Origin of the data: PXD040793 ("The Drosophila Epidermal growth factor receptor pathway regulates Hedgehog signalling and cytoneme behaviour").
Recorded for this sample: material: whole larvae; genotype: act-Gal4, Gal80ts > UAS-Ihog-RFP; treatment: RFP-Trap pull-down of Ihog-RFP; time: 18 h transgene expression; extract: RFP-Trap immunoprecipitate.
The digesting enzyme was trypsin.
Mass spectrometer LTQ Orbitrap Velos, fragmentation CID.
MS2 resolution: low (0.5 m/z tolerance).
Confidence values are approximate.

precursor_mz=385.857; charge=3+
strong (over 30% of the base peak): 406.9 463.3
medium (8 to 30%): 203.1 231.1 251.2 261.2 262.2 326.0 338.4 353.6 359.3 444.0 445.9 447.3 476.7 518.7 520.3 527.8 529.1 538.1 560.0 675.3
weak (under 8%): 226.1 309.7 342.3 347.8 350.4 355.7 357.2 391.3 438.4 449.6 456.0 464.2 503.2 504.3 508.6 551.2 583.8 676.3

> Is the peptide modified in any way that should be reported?
No, none to report.

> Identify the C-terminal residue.
The residue is arginine (R).

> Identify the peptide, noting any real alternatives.
TELHHFESR [99%]

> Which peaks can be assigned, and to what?
262.2  y2
391.3  y3
538.1  y4
675.3  y5
338.4  y5²⁺
406.9  y6²⁺
463.3  y7²⁺
527.8  y8²⁺
231.1  b2
309.7  b5²⁺
203.1  a2
676.3  y5+i

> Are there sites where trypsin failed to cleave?
No.

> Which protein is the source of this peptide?
LD29322p (Dmel\CG8507, Q9VH64), residues 310 to 318.

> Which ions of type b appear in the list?
b2 and b5.

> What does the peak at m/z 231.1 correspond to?
That's b2 at m/z 231.1, in other words the first 2 residues (TE), charge 1+.